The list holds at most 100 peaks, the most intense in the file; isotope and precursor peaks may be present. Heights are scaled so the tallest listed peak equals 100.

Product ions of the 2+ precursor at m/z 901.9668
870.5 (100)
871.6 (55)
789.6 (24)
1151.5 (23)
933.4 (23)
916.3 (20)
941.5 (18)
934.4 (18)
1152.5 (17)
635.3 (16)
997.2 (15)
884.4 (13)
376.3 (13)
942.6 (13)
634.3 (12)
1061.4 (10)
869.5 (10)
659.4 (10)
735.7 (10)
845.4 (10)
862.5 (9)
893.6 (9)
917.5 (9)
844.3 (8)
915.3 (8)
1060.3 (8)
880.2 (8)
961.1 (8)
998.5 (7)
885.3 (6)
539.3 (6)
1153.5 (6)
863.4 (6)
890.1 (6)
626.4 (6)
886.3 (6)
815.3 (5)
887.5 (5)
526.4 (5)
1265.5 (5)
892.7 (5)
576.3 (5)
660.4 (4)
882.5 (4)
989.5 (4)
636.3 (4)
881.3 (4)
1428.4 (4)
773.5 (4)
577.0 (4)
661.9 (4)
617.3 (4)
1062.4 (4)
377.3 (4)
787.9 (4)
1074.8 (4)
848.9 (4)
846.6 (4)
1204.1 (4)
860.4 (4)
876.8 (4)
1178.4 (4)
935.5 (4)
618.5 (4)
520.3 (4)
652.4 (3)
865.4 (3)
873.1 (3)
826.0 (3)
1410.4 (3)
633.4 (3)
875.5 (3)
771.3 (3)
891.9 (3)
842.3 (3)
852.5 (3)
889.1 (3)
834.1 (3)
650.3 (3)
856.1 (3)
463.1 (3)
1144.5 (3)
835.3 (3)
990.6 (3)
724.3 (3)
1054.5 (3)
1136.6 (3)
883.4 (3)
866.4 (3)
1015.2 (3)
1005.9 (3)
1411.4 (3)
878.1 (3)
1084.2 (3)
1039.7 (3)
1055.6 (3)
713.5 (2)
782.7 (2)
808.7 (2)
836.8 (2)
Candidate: EGFFGNPLAPNPADK[TMT6plex] (99%)
Modifications: a TMT 6/10/11-plex tag on K15
Chemical formula: C80[13C]4H124N19[15N]O24
Calculated monoisotopic mass: 1801.9202 Da
Intensity explained: 47%
Precursor neutral mass: 1801.919 Da
Fragment annotation: 376.3 y1, 377.3 y1 iso1, 463.1 b4-18, 634.3 b6-18, 635.3 b6-17, 636.3 b6-17 iso1, 652.4 b6, 659.4 y4, 660.4 y4 iso1, 735.7 y12(2+), 773.5 y5, 844.3 b8-18, 845.4 b8-17, 852.5 y6-18, 862.5 b8, 863.4 b8 iso1, 870.5 y6, 871.6 y6 iso1, 916.3 b9-17, 917.5 b9-17 iso1, 933.4 b9, 941.5 y7, 942.6 y7 iso1, 1054.5 y8, 1144.5 b11

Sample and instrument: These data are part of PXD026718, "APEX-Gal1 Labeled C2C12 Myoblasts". Organism(s): Mus musculus. Proteins were cut into peptides with trypsin. Spectra from Orbitrap Fusion, fragmentation method CID. Fragment m/z values are accurate only to about 0.5.